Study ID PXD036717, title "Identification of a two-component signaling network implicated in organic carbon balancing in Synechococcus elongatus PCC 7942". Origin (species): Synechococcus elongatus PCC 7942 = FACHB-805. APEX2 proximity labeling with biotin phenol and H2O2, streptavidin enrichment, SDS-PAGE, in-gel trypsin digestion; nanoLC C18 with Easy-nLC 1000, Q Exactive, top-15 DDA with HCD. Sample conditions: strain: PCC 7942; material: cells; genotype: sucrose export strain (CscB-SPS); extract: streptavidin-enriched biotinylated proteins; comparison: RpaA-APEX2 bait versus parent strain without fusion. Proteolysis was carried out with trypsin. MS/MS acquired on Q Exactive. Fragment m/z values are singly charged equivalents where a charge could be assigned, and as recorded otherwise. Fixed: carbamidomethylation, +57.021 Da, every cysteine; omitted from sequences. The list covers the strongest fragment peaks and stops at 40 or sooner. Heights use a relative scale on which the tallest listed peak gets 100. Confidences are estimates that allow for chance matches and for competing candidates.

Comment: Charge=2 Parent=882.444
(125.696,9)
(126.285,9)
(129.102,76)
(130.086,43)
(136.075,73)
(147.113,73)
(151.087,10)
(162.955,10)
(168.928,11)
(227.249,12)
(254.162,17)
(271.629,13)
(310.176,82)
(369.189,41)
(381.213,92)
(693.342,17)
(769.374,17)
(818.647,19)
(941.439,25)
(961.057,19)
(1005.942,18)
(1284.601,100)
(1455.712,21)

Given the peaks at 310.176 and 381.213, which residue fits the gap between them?
The separation is 71.037, consistent with alanine (A) at residue mass 71.037.

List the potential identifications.
1. RPDEVTNELTEVAYK 99%

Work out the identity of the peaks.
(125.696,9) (?)
(126.285,9) (?)
(129.102,76) (y1-H2O)
(130.086,43) (y1-NH3)
(136.075,73) (imm(Y))
(147.113,73) (y1)
(151.087,10) (?)
(162.955,10) (?)
(168.928,11) (?)
(227.249,12) (?)
(254.162,17) (b2)
(271.629,13) (?)
(310.176,82) (y2)
(369.189,41) (b3)
(381.213,92) (y3)
(693.342,17) (y6-NH3)
(769.374,17) (?)
(818.647,19) (?)
(941.439,25) (b8)
(961.057,19) (?)
(1005.942,18) (?)
(1284.601,100) (b11)
(1455.712,21) (?)

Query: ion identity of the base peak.
m/z 1284.601, ion b11, the first 11 residues (RPDEVTNELTE), charge 1+.

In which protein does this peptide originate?
Chaperone protein dnaK2 (dnaK2, P50021), residues 76 to 90; the same sequence is also encoded elsewhere (other genes: 1).

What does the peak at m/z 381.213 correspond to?
Ion y3 is the peak at m/z 381.213: the last 3 residues (AYK), charge 1+.

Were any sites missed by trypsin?
It has none.